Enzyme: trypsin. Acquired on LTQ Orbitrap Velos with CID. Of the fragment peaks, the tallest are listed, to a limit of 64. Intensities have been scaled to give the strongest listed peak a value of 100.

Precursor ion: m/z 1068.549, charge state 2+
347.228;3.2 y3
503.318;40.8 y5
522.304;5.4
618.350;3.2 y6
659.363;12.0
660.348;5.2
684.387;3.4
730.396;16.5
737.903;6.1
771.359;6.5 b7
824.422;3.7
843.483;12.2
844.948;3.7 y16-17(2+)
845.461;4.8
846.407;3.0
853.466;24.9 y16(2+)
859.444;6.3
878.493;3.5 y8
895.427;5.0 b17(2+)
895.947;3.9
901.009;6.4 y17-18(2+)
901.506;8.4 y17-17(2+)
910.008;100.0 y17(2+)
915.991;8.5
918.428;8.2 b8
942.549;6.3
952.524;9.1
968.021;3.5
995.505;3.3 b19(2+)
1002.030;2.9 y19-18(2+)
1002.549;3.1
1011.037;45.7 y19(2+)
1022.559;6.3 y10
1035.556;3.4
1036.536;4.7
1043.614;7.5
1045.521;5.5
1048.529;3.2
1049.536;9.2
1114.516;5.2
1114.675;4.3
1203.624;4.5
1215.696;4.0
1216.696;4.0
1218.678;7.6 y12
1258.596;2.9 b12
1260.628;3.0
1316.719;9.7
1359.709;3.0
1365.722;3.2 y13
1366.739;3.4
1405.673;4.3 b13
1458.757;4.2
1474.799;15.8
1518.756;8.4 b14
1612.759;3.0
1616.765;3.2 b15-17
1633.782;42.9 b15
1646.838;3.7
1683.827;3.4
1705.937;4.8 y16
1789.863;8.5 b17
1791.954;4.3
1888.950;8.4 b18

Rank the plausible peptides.
DSDIPSRFPVGSFLDGVVTK 99%

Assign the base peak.
The peak at m/z 910.008 is the ion y17(2+), which here means the last 17 residues (IPSRFPVGSFLDGVVTK), charge 2+.

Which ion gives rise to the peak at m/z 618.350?
At m/z 618.350 the ion is y6, which denotes the last 6 residues (DGVVTK), charge 1+.